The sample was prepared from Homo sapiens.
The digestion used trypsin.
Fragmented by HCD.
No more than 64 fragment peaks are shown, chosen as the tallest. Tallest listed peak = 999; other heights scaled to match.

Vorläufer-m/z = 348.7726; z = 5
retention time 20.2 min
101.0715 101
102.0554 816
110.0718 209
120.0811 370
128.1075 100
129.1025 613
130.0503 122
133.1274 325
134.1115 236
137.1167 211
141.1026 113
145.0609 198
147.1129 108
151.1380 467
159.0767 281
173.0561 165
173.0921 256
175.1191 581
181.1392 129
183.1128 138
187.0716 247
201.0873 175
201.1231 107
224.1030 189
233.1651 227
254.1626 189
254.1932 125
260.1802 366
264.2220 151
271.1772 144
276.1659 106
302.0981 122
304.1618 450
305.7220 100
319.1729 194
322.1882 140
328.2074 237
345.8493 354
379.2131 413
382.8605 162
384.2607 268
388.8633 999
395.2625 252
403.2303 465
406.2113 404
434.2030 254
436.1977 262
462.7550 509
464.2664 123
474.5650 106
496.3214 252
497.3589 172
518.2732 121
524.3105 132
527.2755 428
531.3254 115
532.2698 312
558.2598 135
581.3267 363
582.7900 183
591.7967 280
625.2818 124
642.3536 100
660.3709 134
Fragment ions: 175.12 y1 | 304.16 y2 | 403.23 y3 | 406.21 y6(2+) | 462.76 y7(2+) | 527.28 y8(2+) | 591.80 y9(2+) | 173.06 b2 | 518.27 y8-H2O(2+) | 582.79 y9-H2O(2+) | 145.06 a2 | 102.06 Imm-E | 110.07 Imm-H
Proposed sequence: DGKEGAEEIDRHVER [0.99]
Monoisotopic mass: 1738.8234 Da
Precursor mass error: +1.8 ppm
Matched intensity: 30%
Backbone bonds with an ion: 8 of 14
Protein match: Pre-mRNA-splicing factor 38B (PRPF38B, Q5VTL8)
Protein positions: 243-257
Protein's organism: Homo sapiens